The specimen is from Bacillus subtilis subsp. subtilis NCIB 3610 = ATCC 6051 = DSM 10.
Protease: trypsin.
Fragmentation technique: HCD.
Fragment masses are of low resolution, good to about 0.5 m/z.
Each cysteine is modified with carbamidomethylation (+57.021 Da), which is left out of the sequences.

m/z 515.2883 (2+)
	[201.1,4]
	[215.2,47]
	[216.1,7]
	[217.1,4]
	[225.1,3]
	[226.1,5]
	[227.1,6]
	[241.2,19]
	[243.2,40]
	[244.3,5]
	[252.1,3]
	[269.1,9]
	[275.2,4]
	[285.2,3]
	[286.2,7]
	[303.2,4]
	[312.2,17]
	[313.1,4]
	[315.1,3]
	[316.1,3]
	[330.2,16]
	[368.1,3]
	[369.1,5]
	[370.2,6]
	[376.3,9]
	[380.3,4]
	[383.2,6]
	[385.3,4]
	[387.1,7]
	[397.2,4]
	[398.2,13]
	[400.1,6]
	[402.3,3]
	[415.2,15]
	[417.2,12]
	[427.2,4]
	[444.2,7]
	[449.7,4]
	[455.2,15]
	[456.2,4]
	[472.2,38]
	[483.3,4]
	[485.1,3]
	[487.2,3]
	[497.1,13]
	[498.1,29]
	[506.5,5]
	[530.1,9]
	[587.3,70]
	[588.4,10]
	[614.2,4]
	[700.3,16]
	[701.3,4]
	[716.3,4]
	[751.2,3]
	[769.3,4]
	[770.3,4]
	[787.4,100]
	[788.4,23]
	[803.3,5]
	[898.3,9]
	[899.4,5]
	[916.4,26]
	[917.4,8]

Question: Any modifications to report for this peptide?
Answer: No modification to report.

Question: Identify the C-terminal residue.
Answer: Arginine, i.e. R.

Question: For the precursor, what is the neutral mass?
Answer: Result 1028.562 Da; calc: (m/z − 1.00728) × 2.

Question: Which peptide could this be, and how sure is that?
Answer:
* IESIGLNQR (confidence 0.99)

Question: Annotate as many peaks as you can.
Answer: 215.2 a2, 225.1 b2-18, 243.2 b2, 285.2 y2-18, 286.2 y2-17, 303.2 y2, 312.2 b3-18, 330.2 b3, 400.1 y3-17, 415.2 a4, 417.2 y3, 530.1 y4, 587.3 y5, 588.4 y5 M+1, 700.3 y6, 701.3 y6 M+1, 769.3 y7-18, 787.4 y7, 788.4 y7 M+1, 898.3 y8-18, 916.4 y8, 917.4 y8 M+1

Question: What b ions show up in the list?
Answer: b2 and b3.

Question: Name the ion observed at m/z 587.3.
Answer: For m/z 587.3, the assignment is y5: the last 5 residues (GLNQR), charge 1+.